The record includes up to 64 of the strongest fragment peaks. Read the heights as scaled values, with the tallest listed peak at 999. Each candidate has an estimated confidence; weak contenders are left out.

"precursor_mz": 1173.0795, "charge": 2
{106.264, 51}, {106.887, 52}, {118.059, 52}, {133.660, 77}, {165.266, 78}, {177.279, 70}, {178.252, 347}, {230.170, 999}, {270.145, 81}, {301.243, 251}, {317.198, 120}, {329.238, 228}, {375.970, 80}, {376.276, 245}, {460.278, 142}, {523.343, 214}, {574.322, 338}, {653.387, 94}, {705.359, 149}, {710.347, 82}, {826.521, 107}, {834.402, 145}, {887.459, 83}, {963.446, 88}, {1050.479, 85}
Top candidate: (tmt)-VMNMEESNNGSLSAEFK(tmt) - 0.99
Modifications: a TMT 6/10/11-plex tag on the N-terminus and a TMT 6/10/11-plex tag on K17
Molecular formula: C93[13C]8H163N23[15N]2O34S2
Precursor mass error: -0.0 ppm
Bonds covered: 9 of 16
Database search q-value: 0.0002
From protein: Signal transducer and activator of transcription 3 (STAT3, P40763)
Residues: 393-409
Species: Homo sapiens
Observed mass: 2344.144 Da
Residues whose order the peaks leave open: N8-E15
Matched peaks: 230.170 (whole tag), 301.243 (a1), 329.238 (b1), 376.276 (y1), 460.278 (b2), 523.343 (y2), 574.322 (b3), 705.359 (b4), 834.402 (b5), 963.446 (b6), 1050.479 (b7)

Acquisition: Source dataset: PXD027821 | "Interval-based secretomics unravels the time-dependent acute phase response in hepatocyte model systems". Sample: Homo sapiens. Experimental condition: material: secretome (cell culture supernatant). Digestion: trypsin. Acquisition instrument: Q Exactive.